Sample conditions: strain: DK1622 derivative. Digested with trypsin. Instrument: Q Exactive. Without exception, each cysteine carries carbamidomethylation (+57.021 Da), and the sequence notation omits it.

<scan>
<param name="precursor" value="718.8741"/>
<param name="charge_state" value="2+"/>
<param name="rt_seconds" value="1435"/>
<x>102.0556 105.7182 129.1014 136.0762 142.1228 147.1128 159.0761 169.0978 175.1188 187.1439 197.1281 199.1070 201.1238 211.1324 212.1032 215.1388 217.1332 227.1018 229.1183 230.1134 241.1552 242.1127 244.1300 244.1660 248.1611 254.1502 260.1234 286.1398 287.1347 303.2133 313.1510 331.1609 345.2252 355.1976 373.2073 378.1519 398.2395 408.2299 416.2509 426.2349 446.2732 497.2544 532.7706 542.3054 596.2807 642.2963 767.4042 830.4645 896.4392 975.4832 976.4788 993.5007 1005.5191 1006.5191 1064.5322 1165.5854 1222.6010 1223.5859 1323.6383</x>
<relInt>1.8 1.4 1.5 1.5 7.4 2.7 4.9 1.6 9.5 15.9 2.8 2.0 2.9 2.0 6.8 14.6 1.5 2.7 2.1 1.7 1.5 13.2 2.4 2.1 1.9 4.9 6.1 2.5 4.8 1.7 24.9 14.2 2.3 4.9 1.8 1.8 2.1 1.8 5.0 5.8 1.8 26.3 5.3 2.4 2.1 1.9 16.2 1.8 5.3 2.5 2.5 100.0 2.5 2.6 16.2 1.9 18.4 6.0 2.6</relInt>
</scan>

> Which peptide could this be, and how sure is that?
- ITGTAPEGTYTGLR, 0.99

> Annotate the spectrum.
- immonium E, 102.0556
- immonium Y, 136.0762
- int(TG), 159.0761
- int(AP), 169.0978
- y1, 175.1188
- a2, 187.1439
- b2-H2O, 197.1281
- int(PE-CO), 199.1070
- int(GTA-H2O), 212.1032
- b2, 215.1388
- int(PE), 227.1018
- int(GTA), 230.1134
- int(TGT-H2O), 242.1127
- a3, 244.1660
- b3-H2O, 254.1502
- int(TGT), 260.1234
- int(TGTA), 331.1609
- y3, 345.2252
- b4-H2O, 355.1976
- b4, 373.2073
- b5-H2O, 426.2349
- y4, 446.2732
- y9^2+, 497.2544
- y10^2+, 532.7706
- y7, 767.4042
- y8, 896.4392
- y9-H2O, 975.4832
- y9-NH3, 976.4788
- y9, 993.5007
- y10, 1064.5322
- y11, 1165.5854
- y12, 1222.6010
- y13, 1323.6383